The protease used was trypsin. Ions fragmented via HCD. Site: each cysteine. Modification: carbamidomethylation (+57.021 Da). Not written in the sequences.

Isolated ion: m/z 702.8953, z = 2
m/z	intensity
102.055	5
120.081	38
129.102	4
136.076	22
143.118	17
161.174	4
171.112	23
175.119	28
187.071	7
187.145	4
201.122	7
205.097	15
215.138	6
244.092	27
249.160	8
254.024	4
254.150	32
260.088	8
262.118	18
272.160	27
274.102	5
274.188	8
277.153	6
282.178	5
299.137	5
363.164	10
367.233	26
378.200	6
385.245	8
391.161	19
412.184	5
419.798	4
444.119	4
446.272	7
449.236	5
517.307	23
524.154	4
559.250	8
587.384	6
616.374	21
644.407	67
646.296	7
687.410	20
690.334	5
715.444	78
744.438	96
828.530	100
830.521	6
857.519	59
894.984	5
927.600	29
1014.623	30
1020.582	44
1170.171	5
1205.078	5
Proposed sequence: FGGESVLAGSIIVR (0.99)
Molecular formula: C63H105N17O19 | Precursor error: -0.9 ppm | Intensity explained: 48% | Cleavages seen: 10 of 13 | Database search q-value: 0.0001 | Observed mass: 1403.776 Da | Order not fixed by the main ion series: F1-G2, S10-I12
Fragment ions:
102.055	immonium E
120.081	immonium F
175.119	y(1)
187.071	internal-GE
201.122	internal-SI
205.097	b(2)
244.092	internal-GGE
262.118	b(3)
274.102	internal-GES
274.188	y(2)
363.164	a(4)
391.161	b(4)
559.250	b(6)-18
587.384	y(5)
644.407	y(6)
715.444	y(7)
828.530	y(8)
927.600	y(9)
1014.623	y(10)
Probably mixed in: AVTLYLGAVAATVR [z=2] - b(2) 171.112, b(3) 272.160, b(4) 385.245, y(4) 446.272, y(5) 517.307, y(6) 616.374, y(7) 687.410, y(8) 744.438, y(9) 857.519, y(10) 1020.582